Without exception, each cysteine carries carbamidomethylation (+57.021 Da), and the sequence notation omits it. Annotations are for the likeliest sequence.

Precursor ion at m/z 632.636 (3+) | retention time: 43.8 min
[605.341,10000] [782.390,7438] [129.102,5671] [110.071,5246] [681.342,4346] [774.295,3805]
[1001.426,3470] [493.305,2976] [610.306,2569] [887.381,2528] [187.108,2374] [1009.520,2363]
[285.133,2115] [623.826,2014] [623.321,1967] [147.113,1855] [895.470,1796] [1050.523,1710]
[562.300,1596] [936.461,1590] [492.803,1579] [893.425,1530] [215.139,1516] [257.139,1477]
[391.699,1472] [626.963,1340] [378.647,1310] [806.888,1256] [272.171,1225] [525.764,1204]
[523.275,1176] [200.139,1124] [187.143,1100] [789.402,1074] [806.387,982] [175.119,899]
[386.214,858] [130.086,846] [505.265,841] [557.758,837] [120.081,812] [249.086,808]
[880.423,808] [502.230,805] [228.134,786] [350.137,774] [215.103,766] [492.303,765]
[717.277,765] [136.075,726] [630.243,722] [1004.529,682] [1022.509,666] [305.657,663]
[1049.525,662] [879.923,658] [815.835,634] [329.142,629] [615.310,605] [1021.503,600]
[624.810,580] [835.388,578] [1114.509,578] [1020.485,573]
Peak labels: 110.071 [imm(H)], 120.081 [imm(F)], 175.119 [y1], 187.143 [int IT-CO], 200.139 [int IN-CO], 215.139 [int IT], 228.134 [int IN], 257.139 [a2], 272.171 [y2], 285.133 [b2], 305.657 [y5++], 350.137 [b6-H2O++], 378.647 [b7-H2O++], 386.214 [y3], 391.699 [y7++], 505.265 [y9++], 523.275 [y4], 557.758 [b10++], 610.306 [y5], 626.963 [precursor-NH3+++], 630.243 [b5], 681.342 [y6], 717.277 [b6], 774.295 [b7], 782.390 [y7], 806.387 [y15++], 806.888 [y15++ isotope], 879.923 [y16++], 880.423 [y16++ isotope], 887.381 [b8], 895.470 [y8], 1001.426 [b9], 1009.520 [y9], 1114.509 [b10]
Best match: HFGCQSGINITASHNPR (almost certain)
Share of listed intensity explained: 55%
Cleavages seen: 14 of 16
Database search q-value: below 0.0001
Precursor neutral mass: 1894.886 Da

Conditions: Enzyme: trypsin. Acquisition details: instrument Orbitrap Exploris 480, fragmentation HCD.